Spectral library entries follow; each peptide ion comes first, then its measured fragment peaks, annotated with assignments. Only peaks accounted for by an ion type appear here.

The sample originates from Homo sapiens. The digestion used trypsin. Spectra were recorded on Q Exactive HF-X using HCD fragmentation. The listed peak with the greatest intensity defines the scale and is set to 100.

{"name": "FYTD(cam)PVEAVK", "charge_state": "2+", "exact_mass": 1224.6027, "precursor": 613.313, "ms2": {"120.08": [99, "imm F"],"129.10": [24, "y1-18"],"130.09": [14, "y1-17"],"136.08": [96, "imm Y"],"147.11": [38, "y1"],"169.13": [6, "internal PV-28"],"171.11": [4, "internal AV"],"197.13": [7, "internal PV"],"201.09": [3, "internal EA"],"201.12": [4, "internal VE-28"],"229.12": [4, "internal VE"],"237.13": [6, "internal YT-28"],"246.18": [6, "y2"],"247.11": [5, "internal YT-18"],"256.09": [5, "internal TD(cam)-18"],"265.12": [5, "internal YT"],"274.10": [22, "internal TD(cam)"],"283.15": [100, "a2"],"311.14": [26, "b2"],"317.22": [11, "y3"],"326.17": [12, "internal PVE"],"369.18": [3, "internal D(cam)PV"],"394.18": [6, "b3-18"],"397.21": [21, "internal PVEA"],"407.72": [3, "y7^2+"],"412.19": [5, "b3"],"446.26": [12, "y4"],"470.23": [3, "internal TD(cam)PV"],"496.28": [9, "internal PVEAV"],"498.22": [4, "internal D(cam)PVE"],"642.39": [60, "y6"],"814.43": [25, "y7"],"915.48": [54, "y8"],"962.44": [3, "b8-18"],"1078.54": [7, "y9"]}}
Reliability: 0.90

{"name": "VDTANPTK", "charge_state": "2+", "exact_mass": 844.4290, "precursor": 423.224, "ms2": {"129.10": [100, "y1-18"],"130.09": [41, "y1-17"],"147.11": [72, "y1"],"187.11": [53, "a2"],"215.10": [37, "b2"],"248.16": [27, "y2"],"345.21": [82, "y3"],"442.23": [9, "y4-17"],"459.26": [21, "y4"],"530.30": [23, "y5"],"631.34": [69, "y6"],"728.36": [29, "y7-18"],"746.37": [81, "y7"]}}
Reliability: 0.99